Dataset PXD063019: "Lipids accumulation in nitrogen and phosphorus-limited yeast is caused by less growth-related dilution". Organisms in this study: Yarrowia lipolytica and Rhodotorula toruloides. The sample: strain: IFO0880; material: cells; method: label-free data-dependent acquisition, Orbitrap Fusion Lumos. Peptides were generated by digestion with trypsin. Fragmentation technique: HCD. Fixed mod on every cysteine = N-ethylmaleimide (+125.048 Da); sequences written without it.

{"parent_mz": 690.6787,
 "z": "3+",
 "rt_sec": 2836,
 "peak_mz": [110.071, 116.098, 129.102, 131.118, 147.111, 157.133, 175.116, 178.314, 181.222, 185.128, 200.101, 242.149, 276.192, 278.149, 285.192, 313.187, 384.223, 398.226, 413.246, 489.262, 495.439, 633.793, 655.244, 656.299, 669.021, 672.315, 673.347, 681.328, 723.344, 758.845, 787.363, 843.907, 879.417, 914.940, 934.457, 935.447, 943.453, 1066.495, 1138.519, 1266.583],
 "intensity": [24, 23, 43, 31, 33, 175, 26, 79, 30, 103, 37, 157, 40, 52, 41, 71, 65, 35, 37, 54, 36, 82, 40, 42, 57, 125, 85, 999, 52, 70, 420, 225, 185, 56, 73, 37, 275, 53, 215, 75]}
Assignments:
- 147.111: y1 +K
- 489.262: y5
- 673.347: y7 +PS
- 935.447: y9 +DF
- 723.344: y14^2
- 758.845: y15^2 +A
- 787.363: y16^2 +G
- 843.907: y17^2 +I
- 879.417: y18^2 +A
- 914.940: y19^2 +A
- 943.453: y20^2 +G
- 185.128: b2 +AL
- 242.149: b3 +G
- 313.187: b4 +A
- 384.223: b5 +A
- 129.102: y1-18
- 934.457: y20-18^2
- 157.133: a2
- 285.192: a4
- 200.101: internal GAA
- 110.071: imm. H
Best candidate: ALGAAIGATQGSHDFPSPSSAK - very high, 99%
Elemental formula: C89H140N26O31 | Error: -1.7 ppm | Bond coverage: 11 of 21 | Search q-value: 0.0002 | Neutral mass: 2069.014 Da | Specificity: one end was not made by the enzyme | Order not fixed by the main ion series: A1-L2, T9-H13, D14-F15, P16-S17, P18-A21